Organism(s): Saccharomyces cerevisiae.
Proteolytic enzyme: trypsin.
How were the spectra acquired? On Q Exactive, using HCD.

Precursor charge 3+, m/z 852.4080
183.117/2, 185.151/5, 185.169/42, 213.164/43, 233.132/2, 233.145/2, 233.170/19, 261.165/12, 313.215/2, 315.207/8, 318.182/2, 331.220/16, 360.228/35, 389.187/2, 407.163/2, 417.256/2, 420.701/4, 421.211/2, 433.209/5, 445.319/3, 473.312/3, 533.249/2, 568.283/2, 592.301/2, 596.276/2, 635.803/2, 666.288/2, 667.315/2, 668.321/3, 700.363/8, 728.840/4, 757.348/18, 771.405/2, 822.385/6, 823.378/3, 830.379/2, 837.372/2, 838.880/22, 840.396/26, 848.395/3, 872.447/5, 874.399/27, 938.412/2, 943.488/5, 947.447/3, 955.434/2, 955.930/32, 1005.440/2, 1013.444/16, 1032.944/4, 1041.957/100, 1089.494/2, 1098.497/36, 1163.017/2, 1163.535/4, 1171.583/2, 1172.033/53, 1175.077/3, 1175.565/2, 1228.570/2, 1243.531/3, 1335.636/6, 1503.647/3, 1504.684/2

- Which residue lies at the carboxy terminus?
  R, that is, arginine.

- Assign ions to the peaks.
  int FLG (318.182) | y2 (331.220) | b3 (360.228) | y7^2 (420.701) | int FLGD (433.209) | a4 (445.319) | b4 (473.312) | y11^2 (635.803) | y13^2 (728.840) | y14^2 (757.348) | y7-H2O (822.385) | y15^2 (838.880) | y7 (840.396) | y16^2 (874.399) | y17^2 (955.930) | y18^2 (1013.444) | y19-H2O^2 (1032.944) | y19^2 (1041.957) | y20-H2O^2 (1089.494) | y20^2 (1098.497) | y21-H2O^2 (1163.017) | y21^2 (1172.033) | y22^2 (1228.570)

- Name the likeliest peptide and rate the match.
  VIFLGDYAYGGETTIDGYSSDRR
Certainty: almost certain, 99%
Could also be: none

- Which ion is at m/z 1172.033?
  That peak, m/z 1172.033, is y21^2: the last 21 residues (FLGDYAYGGETTIDGYSSDRR), charge 2+.

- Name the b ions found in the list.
  b3 and b4.

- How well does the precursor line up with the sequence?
  Theoretical m/z 852.4065; mass error +1.8 ppm.